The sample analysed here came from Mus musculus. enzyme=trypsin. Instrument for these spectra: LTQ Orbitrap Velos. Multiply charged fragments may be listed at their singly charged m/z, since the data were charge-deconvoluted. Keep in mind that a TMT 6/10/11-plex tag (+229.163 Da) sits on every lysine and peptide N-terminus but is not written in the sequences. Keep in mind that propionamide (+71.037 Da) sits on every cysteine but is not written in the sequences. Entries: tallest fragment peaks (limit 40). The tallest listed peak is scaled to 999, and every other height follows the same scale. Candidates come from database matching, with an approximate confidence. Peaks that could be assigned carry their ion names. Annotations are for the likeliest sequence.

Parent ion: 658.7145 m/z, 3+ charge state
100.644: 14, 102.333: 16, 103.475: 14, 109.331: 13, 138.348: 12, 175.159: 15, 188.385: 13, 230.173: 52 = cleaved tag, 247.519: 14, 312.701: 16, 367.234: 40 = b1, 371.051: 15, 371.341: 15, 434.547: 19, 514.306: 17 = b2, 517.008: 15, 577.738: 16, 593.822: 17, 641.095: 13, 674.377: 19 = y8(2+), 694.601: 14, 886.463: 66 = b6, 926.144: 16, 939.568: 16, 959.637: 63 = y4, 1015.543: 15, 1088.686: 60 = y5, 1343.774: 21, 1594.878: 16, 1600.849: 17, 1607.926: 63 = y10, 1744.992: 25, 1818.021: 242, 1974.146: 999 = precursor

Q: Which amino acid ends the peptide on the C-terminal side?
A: K = lysine.

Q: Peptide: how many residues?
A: The peptide is 11 residues long.

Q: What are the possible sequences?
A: HFISGDEPKEK
Match confidence: almost certain

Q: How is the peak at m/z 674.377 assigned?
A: That peak, m/z 674.377, is y8(2+): the last 8 residues (SGDEPKEK), charge 2+.

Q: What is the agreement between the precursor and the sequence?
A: Theory gives m/z 658.7136; the error is then +1.3 ppm.

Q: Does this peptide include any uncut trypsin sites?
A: It contains 1, located after K9.

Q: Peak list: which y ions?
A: y4, y5, y8 and y10.